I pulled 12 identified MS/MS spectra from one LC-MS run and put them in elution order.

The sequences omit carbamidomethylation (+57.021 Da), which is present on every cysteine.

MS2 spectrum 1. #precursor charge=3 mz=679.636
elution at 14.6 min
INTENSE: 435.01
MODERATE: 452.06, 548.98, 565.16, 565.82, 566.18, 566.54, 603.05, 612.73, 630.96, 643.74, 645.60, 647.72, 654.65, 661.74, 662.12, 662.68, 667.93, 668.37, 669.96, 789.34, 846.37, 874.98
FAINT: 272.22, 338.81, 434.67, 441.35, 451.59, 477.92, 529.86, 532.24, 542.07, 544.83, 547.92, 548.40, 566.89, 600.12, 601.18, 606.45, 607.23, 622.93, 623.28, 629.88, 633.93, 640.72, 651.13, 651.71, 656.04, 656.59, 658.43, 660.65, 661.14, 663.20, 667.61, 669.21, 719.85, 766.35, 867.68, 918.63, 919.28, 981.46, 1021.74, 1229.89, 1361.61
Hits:
- SNSGDNNNRDGDDGSVKSAK (90%)
Share of listed intensity explained: 18% | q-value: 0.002
Fragment ions: 565.82 is b11++; 874.98 is y17++; 789.34 is y15++; 846.37 is y16++; 612.73 is y18+++; 630.96 is b19+++; 918.63 is y18++; 532.24 is y5; 658.43 is y7-H2O; 1361.61 is b13; 272.22 is b3-NH3; 338.81 is y7++

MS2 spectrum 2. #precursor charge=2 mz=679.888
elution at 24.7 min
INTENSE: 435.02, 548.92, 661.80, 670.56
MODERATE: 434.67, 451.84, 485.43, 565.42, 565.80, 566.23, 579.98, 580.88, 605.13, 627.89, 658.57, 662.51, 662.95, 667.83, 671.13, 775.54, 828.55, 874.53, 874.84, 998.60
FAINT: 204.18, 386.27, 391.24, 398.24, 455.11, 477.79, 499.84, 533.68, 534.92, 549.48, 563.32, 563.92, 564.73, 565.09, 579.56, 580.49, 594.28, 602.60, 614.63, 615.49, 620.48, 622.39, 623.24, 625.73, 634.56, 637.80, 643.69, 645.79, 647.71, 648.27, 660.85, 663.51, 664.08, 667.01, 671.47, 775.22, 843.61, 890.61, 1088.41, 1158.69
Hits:
- VTANVVVAKDGTGK (90%)
Share of listed intensity explained: 19% | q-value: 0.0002
Fragment ions: 670.56 is precursor-H2O++; 566.23 is b6-H2O; 874.53 is y9; 775.54 is y8; 485.43 is b5; 579.98 is y12++; 386.27 is b4; 1158.69 is y12; 204.18 is y2

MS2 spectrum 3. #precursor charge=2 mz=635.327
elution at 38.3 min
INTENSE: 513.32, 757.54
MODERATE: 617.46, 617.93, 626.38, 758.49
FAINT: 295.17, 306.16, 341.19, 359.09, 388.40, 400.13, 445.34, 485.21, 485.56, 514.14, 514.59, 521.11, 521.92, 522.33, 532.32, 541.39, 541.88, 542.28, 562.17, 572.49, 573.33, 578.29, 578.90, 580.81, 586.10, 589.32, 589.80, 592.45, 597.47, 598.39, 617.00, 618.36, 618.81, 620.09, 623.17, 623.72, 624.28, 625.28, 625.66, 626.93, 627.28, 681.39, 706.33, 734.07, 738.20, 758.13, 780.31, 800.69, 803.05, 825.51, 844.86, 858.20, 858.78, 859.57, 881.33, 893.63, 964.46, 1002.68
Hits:
- [Gln->pyro-Glu]-QSSNLPAGSGQLK (99%)
Share of listed intensity explained: 49% | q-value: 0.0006
Fragment ions: 757.54 is y8; 513.32 is b5; 626.38 is precursor-H2O++; 589.32 is y6; 681.39 is b7; 388.40 is y3; 400.13 is b4; 514.14 is b5 isotope; 445.34 is y4; 825.51 is b9; 532.32 is y5

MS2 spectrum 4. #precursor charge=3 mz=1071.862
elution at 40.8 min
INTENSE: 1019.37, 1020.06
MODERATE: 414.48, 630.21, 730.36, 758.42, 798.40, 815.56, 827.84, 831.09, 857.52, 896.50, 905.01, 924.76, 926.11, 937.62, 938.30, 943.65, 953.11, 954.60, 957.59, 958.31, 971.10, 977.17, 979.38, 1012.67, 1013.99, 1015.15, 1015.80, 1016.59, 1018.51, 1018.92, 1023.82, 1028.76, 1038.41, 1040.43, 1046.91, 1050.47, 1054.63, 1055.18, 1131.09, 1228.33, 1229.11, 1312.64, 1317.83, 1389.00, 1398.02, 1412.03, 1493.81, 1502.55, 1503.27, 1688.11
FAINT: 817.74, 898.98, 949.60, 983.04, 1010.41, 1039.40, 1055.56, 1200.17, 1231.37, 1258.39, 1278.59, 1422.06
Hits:
- KASQNTQPVDNSQQSVIDSDGAGASISNGPLK (90%)
Share of listed intensity explained: 18% | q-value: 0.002
Fragment ions: 954.60 is b9; 758.42 is b7; 943.65 is y10; 815.56 is y8; 1054.63 is y12-NH3; 937.62 is b9-NH3; 414.48 is y4; 630.21 is b6; 1688.11 is y18; 971.10 is b18++; 1200.17 is b24++

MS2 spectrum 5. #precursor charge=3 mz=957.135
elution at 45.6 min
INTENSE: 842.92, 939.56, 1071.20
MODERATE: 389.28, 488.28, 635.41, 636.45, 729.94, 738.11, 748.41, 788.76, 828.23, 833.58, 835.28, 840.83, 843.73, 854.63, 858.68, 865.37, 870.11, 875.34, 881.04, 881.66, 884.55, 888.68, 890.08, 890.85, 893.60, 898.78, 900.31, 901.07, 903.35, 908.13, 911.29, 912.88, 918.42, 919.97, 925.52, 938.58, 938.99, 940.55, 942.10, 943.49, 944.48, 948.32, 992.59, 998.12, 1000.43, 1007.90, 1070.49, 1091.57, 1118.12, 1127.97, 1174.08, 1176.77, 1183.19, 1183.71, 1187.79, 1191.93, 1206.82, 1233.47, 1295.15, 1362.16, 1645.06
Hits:
- SGMLVQDPTKEPKHDDVDEIFNQAR (99%)
Share of listed intensity explained: 29% | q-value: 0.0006
Fragment ions: 939.56 is b17++; 1070.49 is y18++; 828.23 is b8 or y21+++; 881.04 is b16-H2O++; 635.41 is y5; 1206.82 is y10; 729.94 is y12++; 1091.57 is y9; 890.08 is b16++; 488.28 is y4 or b5; 1118.12 is b20++; 389.28 is b4; 1191.93 is y20++ or b21++; 1127.97 is y19++; 748.41 is y6; 833.58 is y14-H2O++; 992.59 is y8

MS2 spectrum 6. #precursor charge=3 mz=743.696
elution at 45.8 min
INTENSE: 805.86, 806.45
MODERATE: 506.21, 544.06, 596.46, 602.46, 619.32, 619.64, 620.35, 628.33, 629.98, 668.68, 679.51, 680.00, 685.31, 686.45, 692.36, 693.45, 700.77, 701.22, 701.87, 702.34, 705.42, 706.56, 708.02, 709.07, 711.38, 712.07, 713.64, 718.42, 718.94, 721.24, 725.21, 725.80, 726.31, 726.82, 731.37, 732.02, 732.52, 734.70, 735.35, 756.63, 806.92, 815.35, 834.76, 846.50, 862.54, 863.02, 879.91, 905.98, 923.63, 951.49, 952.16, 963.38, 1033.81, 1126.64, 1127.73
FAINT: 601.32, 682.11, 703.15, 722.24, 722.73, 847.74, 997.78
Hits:
- [Gln->pyro-Glu]-QATTSEYKAYQEQVLSNSAK (90%)
Share of listed intensity explained: 19% | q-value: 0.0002
Fragment ions: 805.86 is b14++; 506.21 is y5; 619.32 is y6; 692.36 is b12++; 718.42 is y7; 756.63 is b13++; 846.50 is y8; 905.98 is b16++; 862.54 is b15++; 963.38 is b9; 1126.64 is b10; 601.32 is b6 or y6-H2O

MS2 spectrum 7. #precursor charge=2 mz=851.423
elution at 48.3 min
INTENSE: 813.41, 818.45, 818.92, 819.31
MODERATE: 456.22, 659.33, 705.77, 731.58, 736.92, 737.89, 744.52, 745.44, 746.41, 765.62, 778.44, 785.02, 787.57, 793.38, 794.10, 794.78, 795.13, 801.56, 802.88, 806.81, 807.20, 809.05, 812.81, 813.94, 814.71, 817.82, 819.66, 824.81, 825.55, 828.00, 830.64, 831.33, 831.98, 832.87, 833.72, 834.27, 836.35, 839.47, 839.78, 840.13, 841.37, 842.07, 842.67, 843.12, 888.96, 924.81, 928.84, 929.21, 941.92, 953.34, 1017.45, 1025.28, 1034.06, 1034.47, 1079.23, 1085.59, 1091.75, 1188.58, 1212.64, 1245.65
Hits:
- ITELGYSCFYIHAK (90%)
Share of listed intensity explained: 14% | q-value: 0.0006
Fragment ions: 744.52 is y12++; 1245.65 is y10; 794.78 is y13++; 842.67 is precursor-H2O++; 778.44 is y6; 659.33 is b6-H2O; 1188.58 is y9; 746.41 is b7-H2O

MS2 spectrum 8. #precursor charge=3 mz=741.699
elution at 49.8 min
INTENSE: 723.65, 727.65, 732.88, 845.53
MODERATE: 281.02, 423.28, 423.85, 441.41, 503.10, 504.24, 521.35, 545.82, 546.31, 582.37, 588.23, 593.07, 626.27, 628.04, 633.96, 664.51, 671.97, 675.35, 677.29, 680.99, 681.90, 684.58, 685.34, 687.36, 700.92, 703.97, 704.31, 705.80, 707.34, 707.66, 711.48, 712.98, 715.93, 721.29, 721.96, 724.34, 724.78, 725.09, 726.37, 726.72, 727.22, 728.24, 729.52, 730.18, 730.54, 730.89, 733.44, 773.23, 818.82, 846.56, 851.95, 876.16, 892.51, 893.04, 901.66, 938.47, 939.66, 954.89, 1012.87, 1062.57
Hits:
- AQVAAFSGQSSQSEPNLGFAAR (90%)
Share of listed intensity explained: 19% | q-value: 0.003
Fragment ions: 845.53 is y8; 675.35 is b7; 846.56 is y8 isotope; 729.52 is b15-H2O++; 851.95 is b17++; 423.28 is b5-H2O or y8++; 1012.87 is y20++; 441.41 is b5; 521.35 is y5; 588.23 is b6

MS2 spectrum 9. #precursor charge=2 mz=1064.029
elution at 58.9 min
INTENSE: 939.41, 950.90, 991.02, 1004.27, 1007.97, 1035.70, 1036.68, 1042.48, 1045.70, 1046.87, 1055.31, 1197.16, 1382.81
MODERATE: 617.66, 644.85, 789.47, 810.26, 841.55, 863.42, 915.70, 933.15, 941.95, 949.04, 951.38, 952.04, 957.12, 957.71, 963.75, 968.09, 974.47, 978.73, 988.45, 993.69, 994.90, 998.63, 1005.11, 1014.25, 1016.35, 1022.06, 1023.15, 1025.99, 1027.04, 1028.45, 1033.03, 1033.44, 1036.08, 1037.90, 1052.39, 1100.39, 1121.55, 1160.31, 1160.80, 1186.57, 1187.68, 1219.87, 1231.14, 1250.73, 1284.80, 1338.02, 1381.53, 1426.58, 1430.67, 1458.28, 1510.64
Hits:
- IKDYLLMEEEFVANQER (90%)
Share of listed intensity explained: 9% | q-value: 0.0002
Fragment ions: 1055.31 is precursor-H2O++; 1121.55 is y9; 1510.64 is b12; 1381.53 is y11; 863.42 is y7; 1250.73 is y10

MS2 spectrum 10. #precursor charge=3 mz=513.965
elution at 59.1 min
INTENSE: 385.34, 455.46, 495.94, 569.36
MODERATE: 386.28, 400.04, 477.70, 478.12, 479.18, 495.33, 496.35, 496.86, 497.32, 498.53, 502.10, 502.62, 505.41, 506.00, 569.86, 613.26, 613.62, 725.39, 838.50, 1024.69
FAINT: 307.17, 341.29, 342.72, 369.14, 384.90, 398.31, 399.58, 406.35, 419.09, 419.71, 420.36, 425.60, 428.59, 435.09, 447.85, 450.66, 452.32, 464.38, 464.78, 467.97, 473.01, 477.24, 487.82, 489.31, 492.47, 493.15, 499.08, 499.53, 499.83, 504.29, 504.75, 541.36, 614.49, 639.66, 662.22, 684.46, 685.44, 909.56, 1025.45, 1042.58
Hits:
- ESGLKLDLADLPIR (99%)
Share of listed intensity explained: 28% | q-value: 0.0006
Fragment ions: 455.46 is b9-H2O++; 385.34 is y3; 613.62 is y5; 838.50 is b8-H2O; 1024.69 is b10-H2O; 498.53 is y4; 386.28 is y3 isotope; 369.14 is b4-H2O; 614.49 is y5 isotope; 684.46 is y6; 464.38 is b9++; 1042.58 is b10; 399.58 is y7++

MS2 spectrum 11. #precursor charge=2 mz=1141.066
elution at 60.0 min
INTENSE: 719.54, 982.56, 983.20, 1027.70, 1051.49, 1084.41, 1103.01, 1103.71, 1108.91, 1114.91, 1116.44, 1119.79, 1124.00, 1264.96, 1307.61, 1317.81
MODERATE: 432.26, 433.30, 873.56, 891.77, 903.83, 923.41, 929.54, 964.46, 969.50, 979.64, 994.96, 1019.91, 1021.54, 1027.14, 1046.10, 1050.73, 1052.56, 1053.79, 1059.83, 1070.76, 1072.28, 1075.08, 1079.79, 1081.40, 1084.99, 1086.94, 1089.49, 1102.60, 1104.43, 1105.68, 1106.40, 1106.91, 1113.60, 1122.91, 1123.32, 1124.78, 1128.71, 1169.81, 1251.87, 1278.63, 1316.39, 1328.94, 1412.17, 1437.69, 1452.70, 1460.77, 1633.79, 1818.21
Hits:
- FVAFPIEAVQQSNMASEPTSK (90%)
Share of listed intensity explained: 19% | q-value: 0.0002
Fragment ions: 982.56 is y18++; 1307.61 is y12; 1317.81 is b12; 1051.49 is y10; 432.26 is y4; 964.46 is y9; 1633.79 is b15; 1052.56 is y10 isotope; 1102.60 is b10; 1460.77 is y14-NH3

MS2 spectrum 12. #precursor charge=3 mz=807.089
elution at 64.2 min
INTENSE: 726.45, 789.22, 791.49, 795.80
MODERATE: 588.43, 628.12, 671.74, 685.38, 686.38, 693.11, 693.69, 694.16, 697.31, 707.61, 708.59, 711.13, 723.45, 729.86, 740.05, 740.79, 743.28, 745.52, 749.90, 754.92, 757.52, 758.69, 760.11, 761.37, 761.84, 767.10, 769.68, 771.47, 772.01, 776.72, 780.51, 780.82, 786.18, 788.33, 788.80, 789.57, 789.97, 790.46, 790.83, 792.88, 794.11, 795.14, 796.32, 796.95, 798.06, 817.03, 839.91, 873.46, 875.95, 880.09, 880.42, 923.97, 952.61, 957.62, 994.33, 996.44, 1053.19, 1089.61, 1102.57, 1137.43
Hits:
- AGDAIEKLYGTAQDIEGVIRDGK (90%)
Share of listed intensity explained: 13% | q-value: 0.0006
Fragment ions: 726.45 is y20+++ or y7-H2O; 873.46 is y8; 996.44 is y18++; 729.86 is y14++; 1053.19 is y19++; 685.38 is b7; 588.43 is y5

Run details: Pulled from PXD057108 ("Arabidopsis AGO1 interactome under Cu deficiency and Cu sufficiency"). The sample was sourced from Arabidopsis thaliana. The study searches for proteins interacting with ARGONAUTE 1 (AGO1) in Arabidopsis seedlings grown under copper deficiency or copper sufficiency. Twin-Strep-tagged AGO1 complexes from independent transgenic lines were affinity purified and identified by tandem MS, with a TST-GFP line as a control for nonspecific binding. Recorded for this sample: strain: Col-0; material: seedlings; time: 12 days growth; extract: Strep-Tactin affinity purification of TST-AGO1 complexes. The sample was digested using trypsin. Mass spectrometer Orbitrap Fusion, fragmentation CID. Fragment tolerance: 0.5 m/z.